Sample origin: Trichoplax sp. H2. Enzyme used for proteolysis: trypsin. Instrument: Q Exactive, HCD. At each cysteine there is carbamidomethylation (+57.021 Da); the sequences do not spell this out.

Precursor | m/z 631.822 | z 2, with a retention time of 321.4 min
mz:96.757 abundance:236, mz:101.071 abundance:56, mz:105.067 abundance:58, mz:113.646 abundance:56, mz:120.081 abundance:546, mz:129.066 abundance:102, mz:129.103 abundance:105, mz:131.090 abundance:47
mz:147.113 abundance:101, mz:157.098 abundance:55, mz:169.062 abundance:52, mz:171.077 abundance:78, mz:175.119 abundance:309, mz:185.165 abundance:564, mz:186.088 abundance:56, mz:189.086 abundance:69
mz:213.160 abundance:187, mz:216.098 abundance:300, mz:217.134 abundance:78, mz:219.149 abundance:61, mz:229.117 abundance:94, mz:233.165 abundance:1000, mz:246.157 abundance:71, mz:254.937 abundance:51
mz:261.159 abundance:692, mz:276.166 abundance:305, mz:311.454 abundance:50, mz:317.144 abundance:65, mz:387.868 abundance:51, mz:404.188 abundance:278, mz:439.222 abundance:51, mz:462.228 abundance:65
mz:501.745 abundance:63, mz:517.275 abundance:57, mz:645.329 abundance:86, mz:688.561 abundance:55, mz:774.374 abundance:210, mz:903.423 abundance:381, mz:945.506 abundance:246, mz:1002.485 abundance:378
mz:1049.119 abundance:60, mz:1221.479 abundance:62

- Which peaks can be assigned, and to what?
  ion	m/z
y1 +R	175.12
y4 +GGD	404.19
y5 +I	517.28
y6 +Q	645.33
y7 +E	774.37
y8 +E	903.42
y9 +V	1002.49
y9²⁺	501.75
b2 +LF	261.16
a2	233.17
internal VE	229.12
imm(Q)	101.07
imm(F)	120.08

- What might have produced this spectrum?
  LFVEEQIGGDR
P(correct): 99%

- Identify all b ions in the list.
  b2.